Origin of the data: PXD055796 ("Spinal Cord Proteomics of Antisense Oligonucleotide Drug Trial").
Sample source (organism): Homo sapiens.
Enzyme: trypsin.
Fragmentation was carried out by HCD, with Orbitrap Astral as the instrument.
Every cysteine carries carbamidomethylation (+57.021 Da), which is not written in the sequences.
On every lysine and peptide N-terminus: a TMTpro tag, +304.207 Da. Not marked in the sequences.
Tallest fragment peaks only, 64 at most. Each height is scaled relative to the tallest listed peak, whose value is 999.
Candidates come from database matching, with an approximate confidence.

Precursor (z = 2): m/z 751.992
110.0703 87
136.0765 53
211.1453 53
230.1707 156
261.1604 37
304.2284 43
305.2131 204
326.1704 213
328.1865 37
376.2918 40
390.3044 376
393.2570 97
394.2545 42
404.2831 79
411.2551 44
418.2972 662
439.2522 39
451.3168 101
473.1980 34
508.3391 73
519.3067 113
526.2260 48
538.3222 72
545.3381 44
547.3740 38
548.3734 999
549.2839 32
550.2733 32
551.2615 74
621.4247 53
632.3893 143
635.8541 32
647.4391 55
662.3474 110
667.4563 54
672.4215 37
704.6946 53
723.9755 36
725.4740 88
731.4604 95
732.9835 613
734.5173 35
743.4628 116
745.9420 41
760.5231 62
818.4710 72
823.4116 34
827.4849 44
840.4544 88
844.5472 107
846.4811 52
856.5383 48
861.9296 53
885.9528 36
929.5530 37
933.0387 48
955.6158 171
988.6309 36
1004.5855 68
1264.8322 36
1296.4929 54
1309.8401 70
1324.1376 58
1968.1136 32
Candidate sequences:
- IPLDLVPK: almost certain
Taxon: Homo sapiens | Observed mass: 1501.969 Da
Ions assigned: 451.3168 is y1, 548.3734 is y2, 647.4391 is y3, 760.5231 is y4, 988.6309 is y6, 418.2972 is b1, 743.4628 is b4, 856.5383 is b5, 955.6158 is b6, 390.3044 is a1, 326.1704 is internal PLD, 328.1865 is internal DLV, 439.2522 is internal PLDL, 538.3222 is internal PLDLV, 305.2131 is tag ion